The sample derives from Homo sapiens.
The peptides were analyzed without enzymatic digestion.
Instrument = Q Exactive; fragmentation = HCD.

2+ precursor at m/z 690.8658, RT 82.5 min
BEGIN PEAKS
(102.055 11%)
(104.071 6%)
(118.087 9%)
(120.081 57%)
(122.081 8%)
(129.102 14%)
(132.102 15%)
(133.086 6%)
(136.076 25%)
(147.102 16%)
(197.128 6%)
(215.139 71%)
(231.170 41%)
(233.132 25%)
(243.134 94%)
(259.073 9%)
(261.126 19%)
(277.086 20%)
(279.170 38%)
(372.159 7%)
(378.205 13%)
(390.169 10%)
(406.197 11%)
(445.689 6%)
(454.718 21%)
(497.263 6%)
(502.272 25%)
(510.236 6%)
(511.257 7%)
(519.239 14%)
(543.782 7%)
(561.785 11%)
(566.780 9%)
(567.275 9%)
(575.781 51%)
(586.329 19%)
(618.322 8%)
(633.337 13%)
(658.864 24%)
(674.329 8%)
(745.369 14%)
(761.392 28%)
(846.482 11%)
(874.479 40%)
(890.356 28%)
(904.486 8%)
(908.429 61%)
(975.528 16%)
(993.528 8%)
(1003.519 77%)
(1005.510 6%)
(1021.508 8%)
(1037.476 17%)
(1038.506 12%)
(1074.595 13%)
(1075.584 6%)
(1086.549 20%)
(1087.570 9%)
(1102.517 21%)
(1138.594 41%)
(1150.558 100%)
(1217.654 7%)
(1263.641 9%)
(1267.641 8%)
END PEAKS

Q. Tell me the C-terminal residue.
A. Valine (V)

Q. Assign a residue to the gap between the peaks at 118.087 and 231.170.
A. The observed gap, 113.083, agrees with the residue mass of leucine or isoleucine (L/I), 113.084.

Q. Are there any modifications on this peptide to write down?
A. Yes, the peptide has oxidation on M9.

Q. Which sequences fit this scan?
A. IEYARQLEM(ox)IV, almost certain, 99%

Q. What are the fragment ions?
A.
- 118.087: y1
- 231.170: y2
- 378.205: y3
- 904.486: y7
- 975.528: y8
- 1138.594: y9
- 1267.641: y10
- 243.134: b2
- 406.197: b3
- 633.337: b5
- 761.392: b6
- 874.479: b7
- 1003.519: b8
- 1150.558: b9
- 575.781: b9^2
- 1263.641: b10
- 1074.595: y9-64
- 566.780: b9-18^2
- 567.275: b9-17^2
- 215.139: a2
- 846.482: a7
- 658.864: prec-64^2
- 233.132: M(ox)I-28 internal
- 259.073: EM(ox)-18 internal
- 261.126: M(ox)I internal
- 277.086: EM(ox) internal
- 372.159: LEM(ox)-18 internal
- 390.169: LEM(ox) internal
- 102.055: immonium E
- 136.076: immonium Y

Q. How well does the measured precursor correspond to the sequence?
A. theoretical_mz=690.8632; error=+3.7 ppm.

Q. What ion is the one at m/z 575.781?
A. The ion at m/z 575.781 is b9^2, corresponding to the first 9 residues (IEYARQLEM), charge 2+.

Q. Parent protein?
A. 26S proteasome non-ATPase regulatory subunit 8 (PSMD8, P48556), residues 340 to 350.

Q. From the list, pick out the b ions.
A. b2, b3, b5, b6, b7, b8, b9 and b10.